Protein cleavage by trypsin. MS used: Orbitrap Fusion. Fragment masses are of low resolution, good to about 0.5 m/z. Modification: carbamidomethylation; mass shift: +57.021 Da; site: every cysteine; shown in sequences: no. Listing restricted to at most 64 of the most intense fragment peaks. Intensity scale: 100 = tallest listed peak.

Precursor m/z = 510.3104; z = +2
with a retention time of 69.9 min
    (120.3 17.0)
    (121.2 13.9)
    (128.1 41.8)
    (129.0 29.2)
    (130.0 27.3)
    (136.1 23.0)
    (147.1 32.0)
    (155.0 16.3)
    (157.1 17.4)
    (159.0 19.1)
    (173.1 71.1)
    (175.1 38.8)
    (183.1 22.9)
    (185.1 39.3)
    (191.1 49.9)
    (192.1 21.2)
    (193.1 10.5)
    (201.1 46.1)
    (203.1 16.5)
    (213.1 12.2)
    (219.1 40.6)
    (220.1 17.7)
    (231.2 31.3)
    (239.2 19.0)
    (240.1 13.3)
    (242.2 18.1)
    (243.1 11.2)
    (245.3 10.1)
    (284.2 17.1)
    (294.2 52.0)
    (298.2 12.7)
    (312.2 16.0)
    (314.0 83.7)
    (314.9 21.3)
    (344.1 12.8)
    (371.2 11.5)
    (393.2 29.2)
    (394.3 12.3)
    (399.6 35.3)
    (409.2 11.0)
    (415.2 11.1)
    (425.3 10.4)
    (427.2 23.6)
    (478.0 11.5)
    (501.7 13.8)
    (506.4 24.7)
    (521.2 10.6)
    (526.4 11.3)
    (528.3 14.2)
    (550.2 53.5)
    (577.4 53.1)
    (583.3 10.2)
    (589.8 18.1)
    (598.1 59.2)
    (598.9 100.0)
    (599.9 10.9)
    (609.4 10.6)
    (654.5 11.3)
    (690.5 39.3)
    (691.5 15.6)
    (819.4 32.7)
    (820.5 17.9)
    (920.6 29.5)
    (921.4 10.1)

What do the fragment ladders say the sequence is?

Precursor record: m/z 510.3104 | charge 2+ | neutral mass 1018.606 Da.

Take water plus a proton (19.018) as the start and read the y series from the C-terminus:
y1 147.1: +128.1 = K/Q
y2 294.2: +147.1 = F
y3 393.2: +99.0 = V
y4 506.4: +113.2 = L/I
y5 577.4: +71.0 = A
y6 690.5: +113.1 = L/I
y7 819.4: +128.9 = E
y8 920.6: +101.2 = T
Gap from the last y ion to MH+: 99.0 = V

The matched peptide reads VTEIALVFK and has a calculated mass of 1018.606 Da. The masses do not tell L from I or K from Q, so that choice is not read from the ladders.

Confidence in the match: very high, 99%
Labelled peaks: y1 = 147.1; y2 = 294.2; y3 = 393.2; y4 = 506.4; y5 = 577.4; y6 = 690.5; y7 = 819.4; y8 = 920.6; b2 = 201.1; b2-H2O = 183.1; b3-H2O = 312.2; b4-H2O = 425.3; b6-H2O = 609.4; a2 = 173.1; y6 isotope = 691.5; y7 isotope = 820.5; y8 isotope = 921.4